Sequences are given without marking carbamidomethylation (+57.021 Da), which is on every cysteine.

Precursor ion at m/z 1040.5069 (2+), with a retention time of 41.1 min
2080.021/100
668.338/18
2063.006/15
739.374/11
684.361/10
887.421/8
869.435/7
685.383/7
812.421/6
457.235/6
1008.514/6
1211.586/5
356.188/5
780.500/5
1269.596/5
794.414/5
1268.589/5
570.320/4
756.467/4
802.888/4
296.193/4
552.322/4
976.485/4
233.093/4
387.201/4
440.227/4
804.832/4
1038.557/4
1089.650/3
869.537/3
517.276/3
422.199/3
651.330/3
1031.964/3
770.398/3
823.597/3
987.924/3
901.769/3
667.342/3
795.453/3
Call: AGQVTLNGAGPDLM[Oxidation]APFGGYK
Est. probability: 90%
Also possible: none
Monoisotopic mass: 2079.0095 Da; Intensity explained: 32%; Precursor neutral mass: 2078.999 Da; Residues whose order the peaks leave open: A1-G2, Q3-V4, G8-A9, P11-M14, P16-K21
Peak labels:
  356.188 b4
  457.235 b5
  552.322 b6-H2O
  570.320 b6
  667.342 b7-NH3
  668.338 y6
  684.361 b7
  739.374 y7
  794.414 b9-H2O
  812.421 b9
  869.435 b10
  976.485 y19++
  1211.586 y11
  1268.589 y12
  1269.596 y12 isotope

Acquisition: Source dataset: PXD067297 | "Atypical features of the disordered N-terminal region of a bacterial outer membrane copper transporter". The origin of the sample is Caulobacter vibrioides NA1000. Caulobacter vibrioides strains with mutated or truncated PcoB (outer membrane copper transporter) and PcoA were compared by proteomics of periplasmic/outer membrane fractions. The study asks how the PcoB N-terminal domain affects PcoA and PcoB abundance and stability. Experimental condition: strain: NA1000; medium: PYE. The proteins had been digested by trypsin. Measurements were performed with timsTOF Pro as the instrument.